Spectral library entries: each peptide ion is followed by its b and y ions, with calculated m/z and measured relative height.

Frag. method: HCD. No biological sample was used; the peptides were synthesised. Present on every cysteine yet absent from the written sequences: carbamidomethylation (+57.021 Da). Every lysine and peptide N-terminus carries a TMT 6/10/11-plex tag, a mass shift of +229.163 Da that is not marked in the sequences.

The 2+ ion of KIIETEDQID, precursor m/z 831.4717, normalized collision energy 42
134.045	12	y1+
247.129	11	y2+
522.347	29	b5++
586.868	26	b6++
587.428	72	b1+
644.382	100	b7++
700.512	29	b2+
708.411	8	b8++
813.596	15	b3+
942.639	16	b4+
1043.687	5	b5+
1172.729	3	b6+
1287.756	13	b7+

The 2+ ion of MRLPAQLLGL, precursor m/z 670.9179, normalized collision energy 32
132.102	3	y1+
189.123	12	y2+
302.207	7	y3+
361.211	2	b1+
399.747	4	b5++
415.292	1	y4+
463.776	42	b6++
517.312	5	b2+
520.318	84	b7++
576.860	100	b8++
605.371	45	b9++
614.387	29	y6+
630.396	4	b3+
711.440	3	y7+
798.486	3	b5+
824.524	1	y8+
926.544	12	b6+
980.625	1	y9+
1039.628	16	b7+
1152.712	4	b8+

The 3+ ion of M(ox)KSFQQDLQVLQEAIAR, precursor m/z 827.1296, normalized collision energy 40
175.119	59	y1+
246.156	14	y2+
359.240	9	y3+
367.735	2	b2++
377.206	3	b1+
411.251	4	b3++
430.277	52	y4+
484.786	6	b4++
548.815	9	b5++
559.320	22	y5+
612.844	5	b6++
670.358	55	b7++
687.378	40	y6+
726.900	13	b8++
734.464	1	b2+
790.929	26	b9++
800.462	100	y7+
821.496	2	b3+
840.463	8	b10++
897.005	2	b11++
899.531	60	y8+
968.564	2	b4+
1027.589	49	y9+
1052.092	14	y16++
1096.623	2	b5+
1140.674	73	y10+
1255.700	30	y11+
1339.708	2	b7+
1383.759	17	y12+
1452.792	2	b8+
1511.818	6	y13+
1658.886	6	y14+
1745.918	5	y15+

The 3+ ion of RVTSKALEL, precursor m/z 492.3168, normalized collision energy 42
132.102	62	y1+
193.639	36	b1++
243.174	6	b2++
261.145	16	y2+
293.697	5	b3++
337.213	3	b4++
386.271	30	b1+
515.842	88	b5++
551.361	100	b6++
586.387	6	b3+
607.903	34	b7++
672.424	15	b8++
673.419	44	b4+
802.524	6	y5+
889.556	6	y6+
1030.677	8	b5+

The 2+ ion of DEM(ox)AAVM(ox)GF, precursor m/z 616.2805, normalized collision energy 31
166.086	15	y1+
223.108	9	y2+
345.197	3	b1+
370.143	20	y3+
469.212	3	y4+
474.240	4	b2+
621.275	16	b3+
692.312	50	b4+
763.349	100	b5+
862.418	67	b6+
1009.453	7	b7+

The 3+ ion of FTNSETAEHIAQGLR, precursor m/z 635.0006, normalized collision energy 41
175.119	40	y1+
288.203	6	y2+
345.224	11	y3+
377.239	24	b1+
397.735	11	y7++
473.283	16	y4+
478.286	21	b2+
497.775	1	y9++
544.320	100	y5+
548.299	4	y10++
592.329	45	b3+
623.799	9	b9++
657.404	76	y6+
679.361	43	b4+
715.859	1	b11++
794.463	40	y7+
808.404	48	b5+
909.452	33	b6+
923.506	18	y8+
980.489	28	b7+
994.543	15	y9+
1095.591	8	y10+
1109.531	37	b8+
1224.633	1	y11+
1311.665	2	y12+

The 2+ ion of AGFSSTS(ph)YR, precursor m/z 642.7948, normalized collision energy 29
175.119	50	y1+
301.207	19	b1+
338.182	100	y2+
358.229	7	b2+
505.297	11	b3+
592.329	13	b4+
679.361	13	b5+
780.409	4	b6+

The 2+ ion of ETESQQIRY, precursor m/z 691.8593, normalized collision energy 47
182.081	3	y1+
338.182	15	y2+
359.213	44	b1+
451.266	7	y3+
460.260	40	b2+
579.325	5	y4+
589.303	100	b3+
601.322	3	b8++
676.335	56	b4+
707.383	3	y5+
794.416	17	y6+
804.394	42	b5+
923.458	4	y7+
932.452	16	b6+
1024.506	9	y8+